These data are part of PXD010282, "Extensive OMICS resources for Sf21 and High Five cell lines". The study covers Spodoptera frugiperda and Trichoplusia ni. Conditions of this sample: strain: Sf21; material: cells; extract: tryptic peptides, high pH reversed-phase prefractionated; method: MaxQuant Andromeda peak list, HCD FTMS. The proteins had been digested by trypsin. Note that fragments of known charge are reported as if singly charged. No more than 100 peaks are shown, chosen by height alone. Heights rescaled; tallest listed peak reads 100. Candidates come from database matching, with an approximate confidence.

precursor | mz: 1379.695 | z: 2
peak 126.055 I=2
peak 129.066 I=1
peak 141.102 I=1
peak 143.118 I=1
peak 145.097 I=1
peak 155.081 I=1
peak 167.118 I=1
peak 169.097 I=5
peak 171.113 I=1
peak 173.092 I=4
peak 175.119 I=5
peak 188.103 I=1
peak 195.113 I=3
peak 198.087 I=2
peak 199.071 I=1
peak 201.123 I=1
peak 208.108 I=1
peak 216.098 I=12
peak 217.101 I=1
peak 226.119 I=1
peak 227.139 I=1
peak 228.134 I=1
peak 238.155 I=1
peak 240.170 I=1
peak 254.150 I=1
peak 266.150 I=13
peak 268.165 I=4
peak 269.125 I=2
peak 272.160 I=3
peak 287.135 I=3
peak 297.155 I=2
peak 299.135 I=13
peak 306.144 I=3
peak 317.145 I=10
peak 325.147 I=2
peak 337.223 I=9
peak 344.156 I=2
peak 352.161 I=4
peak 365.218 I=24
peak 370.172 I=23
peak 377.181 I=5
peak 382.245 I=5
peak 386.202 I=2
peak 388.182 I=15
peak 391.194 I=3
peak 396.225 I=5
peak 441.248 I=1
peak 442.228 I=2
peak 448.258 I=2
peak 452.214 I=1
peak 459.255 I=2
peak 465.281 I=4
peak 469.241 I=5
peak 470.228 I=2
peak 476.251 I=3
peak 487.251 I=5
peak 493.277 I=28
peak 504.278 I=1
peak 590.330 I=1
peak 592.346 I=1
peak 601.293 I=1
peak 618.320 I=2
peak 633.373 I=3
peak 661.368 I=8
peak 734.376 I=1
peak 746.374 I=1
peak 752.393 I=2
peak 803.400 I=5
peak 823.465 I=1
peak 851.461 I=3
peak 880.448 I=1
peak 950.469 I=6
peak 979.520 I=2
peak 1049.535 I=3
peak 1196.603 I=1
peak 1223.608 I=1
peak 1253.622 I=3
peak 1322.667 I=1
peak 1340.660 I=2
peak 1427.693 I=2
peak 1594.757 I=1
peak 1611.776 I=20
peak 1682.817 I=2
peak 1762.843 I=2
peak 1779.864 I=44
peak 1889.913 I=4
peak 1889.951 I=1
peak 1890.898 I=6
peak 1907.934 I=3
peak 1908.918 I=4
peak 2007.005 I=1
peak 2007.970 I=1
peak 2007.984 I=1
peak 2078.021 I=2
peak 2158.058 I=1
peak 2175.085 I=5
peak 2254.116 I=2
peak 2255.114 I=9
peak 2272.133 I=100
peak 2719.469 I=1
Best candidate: TNTAVPPAVQPAPSSSGFVFGQNLSER (0.99)
Modifications: none
Molecular formula: C121H188N34O40
Monoisotopic mass: 2757.3722 Da
Bond coverage: 23 of 26
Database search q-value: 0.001
Neutral mass: 2757.375 Da
Assignments: internal-PA-CO = 141.102, internal-AV-CO = 143.118, internal-TA-CO = 145.097, internal-TA-H2O = 155.081, internal-PP-CO = 167.118, internal-PA = 169.097, internal-AV = 171.113, internal-TA = 173.092, y1 = 175.119, a2 = 188.103, internal-PP = 195.113, b2-H2O = 198.087, b2-NH3 = 199.071, internal-LS = 201.123, b2 = 216.098, b2 isotope = 217.101, internal-QP = 226.119, internal-VQ = 228.134, internal-TAV-H2O = 254.150, internal-PPA = 266.150, internal-AVP = 268.165, internal-TAV = 272.160, y2-NH3 = 287.135, internal-QPA = 297.155, b3-H2O = 299.135, b3 = 317.145, internal-AVPP = 365.218, b4-H2O = 370.172, internal-NTAV = 386.202, b4 = 388.182, y3 = 391.194, internal-PAVQ = 396.225, a5 = 459.255, b5-H2O = 469.241, b5-NH3 = 470.228, b5 = 487.251, internal-PPAVQ = 493.277, y4 = 504.278, internal-PPAVQP = 590.330, y5-NH3 = 601.293, y5 = 618.320, b8-H2O = 734.376, y6 = 746.374, b8 = 752.393, y7 = 803.400, a9 = 823.465, b9 = 851.461, y8 = 950.469, b10 = 979.520, y9 = 1049.535, y10 = 1196.603, y11 = 1253.622, y12 = 1340.660, y13 = 1427.693, y15-NH3 = 1594.757, y15 = 1611.776, y16 = 1682.817, y17-NH3 = 1762.843, y17 = 1779.864, y18-H2O = 1889.913, y18-NH3 = 1890.898, y18 = 1907.934, y19 = 2007.005, y20 = 2078.021, y21-NH3 = 2158.058, y21 = 2175.085, y22-H2O = 2254.116, b23 = 2255.114, y22 = 2272.133